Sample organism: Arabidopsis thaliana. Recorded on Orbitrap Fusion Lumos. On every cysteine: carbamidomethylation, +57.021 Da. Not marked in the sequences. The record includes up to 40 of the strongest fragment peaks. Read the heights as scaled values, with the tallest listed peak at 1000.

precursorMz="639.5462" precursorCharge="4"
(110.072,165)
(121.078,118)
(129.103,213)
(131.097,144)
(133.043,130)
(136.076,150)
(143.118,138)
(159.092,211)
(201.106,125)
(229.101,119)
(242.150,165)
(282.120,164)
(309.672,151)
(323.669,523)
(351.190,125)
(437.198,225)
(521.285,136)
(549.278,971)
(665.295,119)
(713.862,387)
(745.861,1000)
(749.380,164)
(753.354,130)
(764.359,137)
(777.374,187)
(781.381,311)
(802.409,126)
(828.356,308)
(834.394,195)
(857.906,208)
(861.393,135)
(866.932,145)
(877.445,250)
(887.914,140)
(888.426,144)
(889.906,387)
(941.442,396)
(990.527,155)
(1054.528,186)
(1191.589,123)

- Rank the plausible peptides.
  SGHPGLPMGCAPMAHILYDEVM(+15.99)R
ID confidence: 0.99

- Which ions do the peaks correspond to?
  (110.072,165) [imm(H)]
(121.078,118) [none]
(129.103,213) [none]
(131.097,144) [none]
(133.043,130) [imm(C(cam))]
(136.076,150) [imm(Y)]
(143.118,138) [none]
(159.092,211) [none]
(201.106,125) [int. PM-28]
(229.101,119) [int. PM]
(242.150,165) [none]
(282.120,164) [b3]
(309.672,151) [none]
(323.669,523) [b7(2+)]
(351.190,125) [none]
(437.198,225) [int. PMAH]
(521.285,136) [a6]
(549.278,971) [b6]
(665.295,119) [y5]
(713.862,387) [y12-64(2+)]
(745.861,1000) [y12(2+)]
(749.380,164) [a8]
(753.354,130) [none]
(764.359,137) [y6-64]
(777.374,187) [b8]
(781.381,311) [y13(2+)]
(802.409,126) [none]
(828.356,308) [y6]
(834.394,195) [b9]
(857.906,208) [y15-64(2+)]
(861.393,135) [y14(2+)]
(866.932,145) [none]
(877.445,250) [y7-64]
(887.914,140) [none]
(888.426,144) [none]
(889.906,387) [y15(2+)]
(941.442,396) [y7]
(990.527,155) [y8-64]
(1054.528,186) [y8]
(1191.589,123) [y9]

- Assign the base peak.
  The ion y12(2+) gives the peak at m/z 745.861; it corresponds to the last 12 residues (PMAHILYDEVMR), charge 2+.

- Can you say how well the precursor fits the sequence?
  Calculated m/z: 639.5470; error: -1.3 ppm.

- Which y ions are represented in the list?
  y5, y6, y7, y8, y9, y12, y13, y14 and y15.